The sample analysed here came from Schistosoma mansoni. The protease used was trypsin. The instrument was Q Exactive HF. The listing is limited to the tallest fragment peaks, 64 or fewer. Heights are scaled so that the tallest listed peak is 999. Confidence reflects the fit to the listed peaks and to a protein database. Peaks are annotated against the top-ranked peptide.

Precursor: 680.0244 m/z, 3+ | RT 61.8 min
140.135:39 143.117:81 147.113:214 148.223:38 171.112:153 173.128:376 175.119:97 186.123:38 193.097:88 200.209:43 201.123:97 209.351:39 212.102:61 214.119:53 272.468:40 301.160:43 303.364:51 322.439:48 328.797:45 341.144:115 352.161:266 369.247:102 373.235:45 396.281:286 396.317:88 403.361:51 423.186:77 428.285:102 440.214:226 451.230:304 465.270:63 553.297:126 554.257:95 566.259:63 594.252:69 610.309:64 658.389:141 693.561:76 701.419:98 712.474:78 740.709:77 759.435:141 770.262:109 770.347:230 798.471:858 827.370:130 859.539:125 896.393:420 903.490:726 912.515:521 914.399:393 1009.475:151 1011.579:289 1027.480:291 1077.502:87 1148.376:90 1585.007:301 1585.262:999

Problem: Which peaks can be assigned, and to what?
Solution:
147.113,y1 +K
701.419,y6
798.471,y7 +P
912.515,y8 +N
1011.579,y9 +V
352.161,b3 +VDH
451.230,b4 +V
566.259,b5 +N(+0.98)
770.347,b7 +GF
827.370,b8 +G
914.399,b9 +S
1027.480,b10 +I
896.393,b9-H2O
1009.475,b10-H2O
173.128,internal-SI-CO
186.123,internal-VN-CO
201.123,internal-SI
212.102,internal-NP
214.119,internal-VN
341.144,internal-PNE
440.214,internal-PNEV
553.297,internal-PNEVL

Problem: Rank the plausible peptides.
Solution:
* VDHVN(+0.98)GFGSIVNPNEVLVK [high, 98%]

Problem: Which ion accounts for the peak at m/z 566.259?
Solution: m/z 566.259 = b5; the first 5 residues (VDHVN), charge 1+.

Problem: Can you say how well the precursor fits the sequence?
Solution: The mass error is -0.9 ppm, as the calculated m/z is 680.0250.

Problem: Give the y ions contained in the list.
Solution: y1, y6, y7, y8 and y9.

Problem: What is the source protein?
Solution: Dihydrolipoyl dehydrogenase (G4VCN8), residues 135 to 153.